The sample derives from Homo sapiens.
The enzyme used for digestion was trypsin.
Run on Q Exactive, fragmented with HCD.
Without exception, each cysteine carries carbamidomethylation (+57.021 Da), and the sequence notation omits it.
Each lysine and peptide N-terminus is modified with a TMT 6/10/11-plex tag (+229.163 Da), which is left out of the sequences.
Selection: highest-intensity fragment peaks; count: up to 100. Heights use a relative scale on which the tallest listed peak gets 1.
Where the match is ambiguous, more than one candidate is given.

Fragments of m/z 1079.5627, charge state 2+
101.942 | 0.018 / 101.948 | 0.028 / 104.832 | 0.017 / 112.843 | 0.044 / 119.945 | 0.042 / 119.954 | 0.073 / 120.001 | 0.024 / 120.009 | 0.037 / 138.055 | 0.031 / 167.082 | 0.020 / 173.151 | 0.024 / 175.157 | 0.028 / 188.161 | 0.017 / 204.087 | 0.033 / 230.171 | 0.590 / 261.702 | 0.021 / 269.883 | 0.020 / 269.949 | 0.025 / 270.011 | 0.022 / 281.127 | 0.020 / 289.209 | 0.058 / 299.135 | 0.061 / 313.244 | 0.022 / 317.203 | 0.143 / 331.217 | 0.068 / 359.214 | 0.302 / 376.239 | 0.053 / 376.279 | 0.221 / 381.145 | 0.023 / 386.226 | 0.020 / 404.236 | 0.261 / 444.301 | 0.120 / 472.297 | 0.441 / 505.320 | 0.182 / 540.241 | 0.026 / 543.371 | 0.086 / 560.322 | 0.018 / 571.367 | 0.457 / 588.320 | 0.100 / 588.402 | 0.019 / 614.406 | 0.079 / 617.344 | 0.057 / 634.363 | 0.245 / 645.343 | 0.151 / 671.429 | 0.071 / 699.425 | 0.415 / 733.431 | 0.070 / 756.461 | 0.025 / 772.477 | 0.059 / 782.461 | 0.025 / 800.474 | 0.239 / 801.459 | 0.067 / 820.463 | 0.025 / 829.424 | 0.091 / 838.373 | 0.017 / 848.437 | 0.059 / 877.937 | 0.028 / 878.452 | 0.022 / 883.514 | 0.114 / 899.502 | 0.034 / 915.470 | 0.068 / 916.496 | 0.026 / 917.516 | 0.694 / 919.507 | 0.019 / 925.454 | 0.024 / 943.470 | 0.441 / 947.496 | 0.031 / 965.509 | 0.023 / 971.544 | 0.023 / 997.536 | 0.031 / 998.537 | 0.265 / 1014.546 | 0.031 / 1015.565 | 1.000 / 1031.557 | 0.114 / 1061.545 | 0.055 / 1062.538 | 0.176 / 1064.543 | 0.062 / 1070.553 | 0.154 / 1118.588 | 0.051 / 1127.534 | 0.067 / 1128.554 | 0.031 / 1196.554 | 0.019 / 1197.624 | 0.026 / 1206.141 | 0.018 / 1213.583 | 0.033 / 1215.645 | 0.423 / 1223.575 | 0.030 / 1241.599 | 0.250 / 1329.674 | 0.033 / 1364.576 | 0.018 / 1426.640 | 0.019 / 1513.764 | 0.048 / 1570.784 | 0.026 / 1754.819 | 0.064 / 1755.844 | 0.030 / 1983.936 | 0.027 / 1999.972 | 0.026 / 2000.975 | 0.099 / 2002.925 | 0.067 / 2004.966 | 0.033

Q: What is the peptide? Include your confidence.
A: SSPSGPSNPSNPSVEEK
Confidence: 0.99

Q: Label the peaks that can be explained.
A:
- 230.171: intact tag
- 281.127: int PSN-H2O
- 289.209: a1
- 299.135: int PSN
- 317.203: b1
- 376.239: a2
- 376.279: y1
- 386.226: b2-H2O
- 404.236: b2
- 505.320: y2
- 540.241: int PSGPSN
- 560.322: a4
- 588.320: b4
- 617.344: a5
- 634.363: y3
- 645.343: b5
- 733.431: y4
- 820.463: y5
- 829.424: b7
- 877.937: y15 2+
- 899.502: y6-H2O
- 915.470: a8
- 917.516: y6
- 925.454: b8-H2O
- 943.470: b8
- 1031.557: y7
- 1070.553: prec-H2O 2+
- 1118.588: y8
- 1197.624: y9-H2O
- 1215.645: y9
- 1241.599: b11
- 1513.764: y12
- 1570.784: y13